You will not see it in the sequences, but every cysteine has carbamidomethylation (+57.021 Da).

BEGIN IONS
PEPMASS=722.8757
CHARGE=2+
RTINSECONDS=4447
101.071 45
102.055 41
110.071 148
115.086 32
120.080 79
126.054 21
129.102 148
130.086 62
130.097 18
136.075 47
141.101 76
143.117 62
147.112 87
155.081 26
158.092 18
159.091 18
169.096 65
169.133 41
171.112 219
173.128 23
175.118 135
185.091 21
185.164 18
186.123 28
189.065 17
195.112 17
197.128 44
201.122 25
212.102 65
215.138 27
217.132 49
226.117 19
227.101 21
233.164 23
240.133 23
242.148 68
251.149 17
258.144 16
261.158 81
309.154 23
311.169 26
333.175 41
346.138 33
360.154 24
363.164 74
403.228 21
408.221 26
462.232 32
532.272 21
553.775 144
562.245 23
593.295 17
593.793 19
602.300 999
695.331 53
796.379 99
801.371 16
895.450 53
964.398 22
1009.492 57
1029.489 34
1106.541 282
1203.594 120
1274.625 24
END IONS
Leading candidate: VAAPPNVTYELDR
Reliability: 99%
Calculated mass: 1443.7358 Da
Precursor mass error: +0.7 ppm
Share of listed intensity explained: 67%
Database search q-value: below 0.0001
Source protein: Rho guanine nucleotide exchange factor (GEF) 1 (arhgef1, A0A671WCT3)
Neutral mass: 1443.737 Da
Fragment annotation: [(102.055, "imm(E)"), (136.075, "imm(Y)"), (141.101, "int AP-CO"), (143.117, "a2"), (158.092, "y1-NH3"), (169.096, "int AP"), (171.112, "b2"), (173.128, "int VT-CO"), (175.118, "y1"), (195.112, "int PP"), (201.122, "int VT"), (212.102, "int PN"), (240.133, "int AAP"), (242.148, "b3"), (309.154, "int PPN"), (311.169, "int PNV"), (403.228, "y3"), (408.221, "int PPNV"), (532.272, "y4"), (553.775, "y9++"), (593.295, "y10-H2O++"), (593.793, "y10-NH3++"), (602.300, "y10++"), (695.331, "y5"), (796.379, "y6"), (895.450, "y7"), (1009.492, "y8"), (1106.541, "y9"), (1203.594, "y10"), (1274.625, "y11")]

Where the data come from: The sample was sourced from Sparus aurata. Recorded for this sample: material: skin mucus; treatment: hypoxia. The protein sample was treated with trypsin for digestion. Source instrument: Q Exactive.